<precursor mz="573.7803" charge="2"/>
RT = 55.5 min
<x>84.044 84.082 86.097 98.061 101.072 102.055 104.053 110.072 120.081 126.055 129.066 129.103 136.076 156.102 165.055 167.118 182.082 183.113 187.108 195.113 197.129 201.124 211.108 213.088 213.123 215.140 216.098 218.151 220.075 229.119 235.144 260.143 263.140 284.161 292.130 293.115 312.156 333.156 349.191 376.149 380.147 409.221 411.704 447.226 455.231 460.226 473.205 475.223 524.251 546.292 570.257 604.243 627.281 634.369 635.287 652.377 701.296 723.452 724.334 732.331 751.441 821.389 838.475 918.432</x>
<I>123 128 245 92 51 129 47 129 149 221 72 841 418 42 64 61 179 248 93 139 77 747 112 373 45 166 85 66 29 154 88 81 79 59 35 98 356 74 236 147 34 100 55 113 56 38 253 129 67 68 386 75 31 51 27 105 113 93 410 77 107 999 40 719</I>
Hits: {"EVPPPYDMKA": 0.99}
PTMs: none | Calculated mass: 1145.5427 Da | Precursor error: +2.9 ppm | Matched intensity: 50% | Organism: Homo sapiens
Identified fragments: 84.044 imm. E-18, 84.082 imm. K-17, 102.055 a1, 104.053 imm. M, 136.076 imm. Y, 201.124 a2, 211.108 b2-18, 218.151 y2, 229.119 b2, 349.191 y3, 376.149 int PYD, 455.231 int PPPY, 473.205 int PPYD, 570.257 int PPPYD, 604.243 int PPYDM, 627.281 y5, 635.287 int PYDMK, 701.296 int PPPYDM, 724.334 y6, 821.389 y7, 918.432 y8

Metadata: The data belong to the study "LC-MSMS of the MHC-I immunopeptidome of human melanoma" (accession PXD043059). Sample organism: Homo sapiens. Recorded for this sample: extract: MHC class I immunoprecipitated peptides. The spectra come from peptides that were not subjected to protease digestion. Spectrometer: orbitrap.